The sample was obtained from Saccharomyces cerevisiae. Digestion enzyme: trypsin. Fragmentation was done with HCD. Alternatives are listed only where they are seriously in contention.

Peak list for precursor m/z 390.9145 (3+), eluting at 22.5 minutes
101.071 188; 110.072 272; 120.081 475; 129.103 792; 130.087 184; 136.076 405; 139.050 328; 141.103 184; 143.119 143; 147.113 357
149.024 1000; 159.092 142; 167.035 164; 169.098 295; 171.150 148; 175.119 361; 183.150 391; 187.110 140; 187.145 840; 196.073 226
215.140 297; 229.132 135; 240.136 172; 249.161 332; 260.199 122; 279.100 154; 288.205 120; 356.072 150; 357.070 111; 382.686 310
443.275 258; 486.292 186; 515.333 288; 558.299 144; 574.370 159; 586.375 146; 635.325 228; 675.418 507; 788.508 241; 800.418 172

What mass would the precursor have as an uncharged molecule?
1169.722 Da, calculated as (m/z − 1.00728) × 3.

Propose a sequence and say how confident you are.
{"TIAPITGTIKR": 0.99}

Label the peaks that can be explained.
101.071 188 ?; 110.072 272 ?; 120.081 475 ?; 129.103 792 ?; 130.087 184 ?; 136.076 405 ?; 139.050 328 ?; 141.103 184 ?; 143.119 143 ?; 147.113 357 ?
149.024 1000 ?; 159.092 142 ?; 167.035 164 ?; 169.098 295 ?; 171.150 148 ?; 175.119 361 y1; 183.150 391 ?; 187.110 140 ?; 187.145 840 a2; 196.073 226 ?
215.140 297 b2; 229.132 135 ?; 240.136 172 ?; 249.161 332 ?; 260.199 122 ?; 279.100 154 ?; 288.205 120 ?; 356.072 150 ?; 357.070 111 ?; 382.686 310 ?
443.275 258 ?; 486.292 186 ?; 515.333 288 ?; 558.299 144 ?; 574.370 159 y5; 586.375 146 ?; 635.325 228 ?; 675.418 507 y6; 788.508 241 y7; 800.418 172 ?